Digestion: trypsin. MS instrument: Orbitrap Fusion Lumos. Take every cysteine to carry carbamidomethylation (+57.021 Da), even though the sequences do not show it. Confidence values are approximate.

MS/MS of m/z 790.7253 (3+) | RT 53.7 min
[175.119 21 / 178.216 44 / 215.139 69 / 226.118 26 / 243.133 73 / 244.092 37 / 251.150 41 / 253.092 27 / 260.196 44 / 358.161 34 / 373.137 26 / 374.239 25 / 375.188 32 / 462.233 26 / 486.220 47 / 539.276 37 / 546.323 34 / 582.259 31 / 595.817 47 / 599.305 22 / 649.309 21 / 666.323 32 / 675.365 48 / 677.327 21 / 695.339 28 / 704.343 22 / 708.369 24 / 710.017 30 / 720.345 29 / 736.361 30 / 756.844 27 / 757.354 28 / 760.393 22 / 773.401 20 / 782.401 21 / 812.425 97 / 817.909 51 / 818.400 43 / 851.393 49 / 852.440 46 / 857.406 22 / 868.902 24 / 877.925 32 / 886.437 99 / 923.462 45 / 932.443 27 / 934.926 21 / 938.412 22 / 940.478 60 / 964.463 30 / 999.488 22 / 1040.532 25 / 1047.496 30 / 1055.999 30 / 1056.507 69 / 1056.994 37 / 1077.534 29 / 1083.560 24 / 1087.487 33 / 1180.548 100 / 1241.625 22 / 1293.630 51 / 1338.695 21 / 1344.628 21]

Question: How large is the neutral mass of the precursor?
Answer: It comes to 2369.154 Da, via (m/z − 1.00728) × 3.

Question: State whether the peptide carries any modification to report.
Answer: No reportable modification.

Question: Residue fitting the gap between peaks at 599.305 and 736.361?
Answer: The step is 137.056; histidine (H) has residue mass 137.059 and matches it.

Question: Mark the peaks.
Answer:
m/z 260.196: y2 +LK
m/z 374.239: y3 +N
m/z 546.323: y5 +TA
m/z 675.365: y6 +E
m/z 812.425: y7 +H
m/z 940.478: y8 +Q
m/z 1077.534: y9 +H
m/z 539.276: y9^2
m/z 595.817: y10^2 +L
m/z 760.393: y13^2 +LTD
m/z 817.909: y14^2 +D
m/z 886.437: y15^2 +H
m/z 710.017: y18^3 +DQL
m/z 243.133: b2 +LE
m/z 358.161: b3 +D
m/z 486.220: b4 +Q
m/z 599.305: b5 +L
m/z 736.361: b6 +H
m/z 851.393: b7 +D
m/z 964.463: b8 +L
m/z 1180.548: b10 +TD
m/z 1293.630: b11 +L
m/z 1055.999: b18^2
m/z 923.462: y8-17
m/z 462.233: y8-17^2
m/z 695.339: y12-17^2
m/z 877.925: y15-17^2
m/z 582.259: b10-17^2
m/z 215.139: a2
m/z 708.369: a6
m/z 244.092: DQ internal
m/z 251.150: LH internal
m/z 253.092: HD internal
m/z 373.137: EDQ internal
m/z 1056.507: b18^2 iso1

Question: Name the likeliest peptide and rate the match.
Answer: {"LEDQLHDLTDLHQHETANLK": "secure, 99%"}
Likely also present: AKLDNLDEEWATEHACQVSR, charge 3, m/z 791.37; its peaks: y1 175.119, y5 649.309, y6 720.345, y7 857.406, y9 1087.487